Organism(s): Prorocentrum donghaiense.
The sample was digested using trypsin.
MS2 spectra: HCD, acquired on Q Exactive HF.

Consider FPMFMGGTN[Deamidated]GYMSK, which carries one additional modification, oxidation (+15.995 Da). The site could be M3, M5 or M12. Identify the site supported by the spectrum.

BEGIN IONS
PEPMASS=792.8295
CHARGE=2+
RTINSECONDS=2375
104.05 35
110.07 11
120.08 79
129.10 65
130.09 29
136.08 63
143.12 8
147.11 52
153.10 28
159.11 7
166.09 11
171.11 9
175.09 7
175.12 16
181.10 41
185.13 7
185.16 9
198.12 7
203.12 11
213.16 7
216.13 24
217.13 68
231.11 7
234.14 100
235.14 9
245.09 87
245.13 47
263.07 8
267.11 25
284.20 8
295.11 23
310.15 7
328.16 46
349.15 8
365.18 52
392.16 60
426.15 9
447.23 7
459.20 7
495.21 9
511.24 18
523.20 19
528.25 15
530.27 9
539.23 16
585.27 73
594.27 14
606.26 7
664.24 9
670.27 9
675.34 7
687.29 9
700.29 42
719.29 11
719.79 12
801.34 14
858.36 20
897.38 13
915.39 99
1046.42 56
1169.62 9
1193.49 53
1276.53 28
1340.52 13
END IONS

M3 bears the modification, and the peptide is FPM[Oxidation]FMGGTN[Deamidated]GYMSK. b3 at 392.16, y10 at 1046.42 and y11 at 1193.49 can be explained by M3 but not by M5. M3 accounts for b3 at 392.16, y5 at 585.27 and y9 at 915.39, which M12 cannot do.

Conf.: 99%
Peak labels: 234.14 (y2); 915.39 (y9); 245.09 (internal PM[Oxidation]); 120.08 (immonium F); 585.27 (y5); 217.13 (a2); 129.10 (y1-H2O); 136.08 (immonium Y); 392.16 (b3); 1046.42 (y10); 1193.49 (y11); 365.18 (y3); 147.11 (y1); 245.13 (b2); 328.16 (b3-CH4SO); 700.29 (y6); 104.05 (immonium M); 130.09 (y1-NH3); 1276.53 (y12-CH4SO); 267.11 (internal M[Oxidation]F-CO); 216.13 (y2-H2O); 295.11 (internal M[Oxidation]F); 858.36 (y8); 523.20 (internal PM[Oxidation]FM); 511.24 (a4); 539.23 (b4); 528.25 (y4); 801.34 (y7); 897.38 (y9-H2O); 1340.52 (y12); 719.79 (y13++ isotope); 719.29 (y13++); 687.29 (y13-CH4SO++); 426.15 (internal M[Oxidation]FM); 670.27 (b5)